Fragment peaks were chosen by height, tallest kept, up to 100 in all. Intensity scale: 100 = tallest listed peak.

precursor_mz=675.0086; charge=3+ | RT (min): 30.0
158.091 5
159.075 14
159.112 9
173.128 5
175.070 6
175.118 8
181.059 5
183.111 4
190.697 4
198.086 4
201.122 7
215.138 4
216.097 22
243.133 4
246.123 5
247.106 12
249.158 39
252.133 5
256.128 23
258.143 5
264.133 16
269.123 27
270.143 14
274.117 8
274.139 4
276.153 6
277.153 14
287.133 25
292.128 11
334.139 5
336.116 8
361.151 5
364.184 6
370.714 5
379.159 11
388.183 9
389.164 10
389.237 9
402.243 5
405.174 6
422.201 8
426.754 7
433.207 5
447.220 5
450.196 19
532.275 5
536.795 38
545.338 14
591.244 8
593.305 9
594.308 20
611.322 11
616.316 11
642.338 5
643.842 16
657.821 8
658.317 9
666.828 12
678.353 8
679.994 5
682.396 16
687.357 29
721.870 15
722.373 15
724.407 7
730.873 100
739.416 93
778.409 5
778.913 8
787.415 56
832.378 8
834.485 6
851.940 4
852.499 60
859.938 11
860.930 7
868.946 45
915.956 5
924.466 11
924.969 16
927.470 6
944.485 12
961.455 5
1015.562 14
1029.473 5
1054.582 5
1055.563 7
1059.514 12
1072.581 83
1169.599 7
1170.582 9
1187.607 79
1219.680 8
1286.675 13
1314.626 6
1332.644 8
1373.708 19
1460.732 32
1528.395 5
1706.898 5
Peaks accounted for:
730.873  y13^2
739.416  y6
1072.581  y9
1187.607  y10
852.499  y7
787.415  y14^2
868.946  y15^2
249.158  int. YI-CO
536.795  y9^2
1460.732  y13
687.357  y12^2
269.123  b3-H2O
287.133  b3
256.128  int. SSV-H2O
216.097  int. SQ
594.308  y10^2
450.196  b4
1373.708  y12
643.842  y11^2
264.133  int. QY-CO
682.396  y5
924.969  y16-NH3^2 M+1
722.373  y13-H2O^2 M+1
721.870  y13-H2O^2
277.153  int. YI
159.075  b2
545.338  y4
1015.562  y8
1286.675  y11
292.128  int. QY
379.159  int. SQY
924.466  y16-NH3^2
859.938  y15-H2O^2
389.164  int. SSVD
389.237  y3
1170.582  y10-NH3
678.353  y12-H2O^2
778.913  y14-H2O^2 M+1
336.116  int. DGY
422.201  a4
1169.599  y10-H2O
426.754  y7^2
1055.563  y9-NH3
201.122  int. IS
175.070  int. SS
276.153  y2
364.184  int. YIS
834.485  y7-H2O
258.143  y2-H2O
361.151  int. SQY-H2O
778.409  y14-H2O^2
173.128  int. IS-CO
274.139  int. SSV
243.133  int. LE
183.111  int. IS-H2O
198.086  int. SQ-H2O
215.138  int. LE-CO
Plausible peptides:
- ASQYISSVDGYLGHRLEK (0.99)
PTMs: none | Monoisotopic mass: 2022.0171 Da | Mass error: -6.5 ppm | Explained intensity: 79% | Bonds covered: 15 of 17 | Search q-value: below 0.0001 | From protein: Antibiotic biosynthesis monooxygenase (Fjoh_3494, A5FE70) | Neutral mass: 2022.004 Da | Stretches of unproven order: A1-S2, E17-K18

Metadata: Derived from Flavobacterium johnsoniae UW101. The sample: strain: UW101; material: soluble fraction; extract: SDS-PAGE gel bands, trypsin digest. Proteolysis was carried out with trypsin. Data were collected on Orbitrap Fusion Lumos.